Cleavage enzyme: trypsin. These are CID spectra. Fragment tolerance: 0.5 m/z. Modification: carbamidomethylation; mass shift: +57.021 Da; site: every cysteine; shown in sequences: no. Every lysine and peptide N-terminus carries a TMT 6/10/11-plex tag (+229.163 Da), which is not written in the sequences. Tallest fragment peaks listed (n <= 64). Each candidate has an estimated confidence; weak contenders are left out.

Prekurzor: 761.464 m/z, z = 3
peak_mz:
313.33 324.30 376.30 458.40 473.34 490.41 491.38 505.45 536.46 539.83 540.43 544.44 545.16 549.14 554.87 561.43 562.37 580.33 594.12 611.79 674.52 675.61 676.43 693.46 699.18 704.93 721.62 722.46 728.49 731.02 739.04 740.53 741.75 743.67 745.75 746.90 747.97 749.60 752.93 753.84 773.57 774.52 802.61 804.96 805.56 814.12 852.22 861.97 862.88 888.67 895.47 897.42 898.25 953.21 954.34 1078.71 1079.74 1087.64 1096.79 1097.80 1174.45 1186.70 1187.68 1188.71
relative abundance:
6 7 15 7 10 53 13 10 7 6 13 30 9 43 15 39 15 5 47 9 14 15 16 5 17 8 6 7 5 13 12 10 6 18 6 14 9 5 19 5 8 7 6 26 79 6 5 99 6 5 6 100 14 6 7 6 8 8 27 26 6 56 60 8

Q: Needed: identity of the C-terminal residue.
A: K, lysine.

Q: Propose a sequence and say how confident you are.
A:
1. VVSSEALDGVPILVLANK 0.99

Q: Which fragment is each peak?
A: 376.30 is y1, 473.34 is y2-NH3, 490.41 is y2, 491.38 is y2 13C, 544.44 is b9++, 549.14 is y8++, 561.43 is y3, 562.37 is y3 13C, 594.12 is b10++, 674.52 is y4, 675.61 is y11-H2O++, 699.18 is b12++, 773.57 is y5, 802.61 is b6, 804.96 is b14++, 861.97 is b15++, 897.42 is b16++, 954.34 is b17++, 1078.71 is y8-H2O, 1079.74 is y8-NH3, 1087.64 is b9, 1096.79 is y8, 1186.70 is b10

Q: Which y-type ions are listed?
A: y1, y2, y3, y4, y5 and y8.

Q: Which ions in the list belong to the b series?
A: b6, b9, b10, b12, b14, b15, b16 and b17.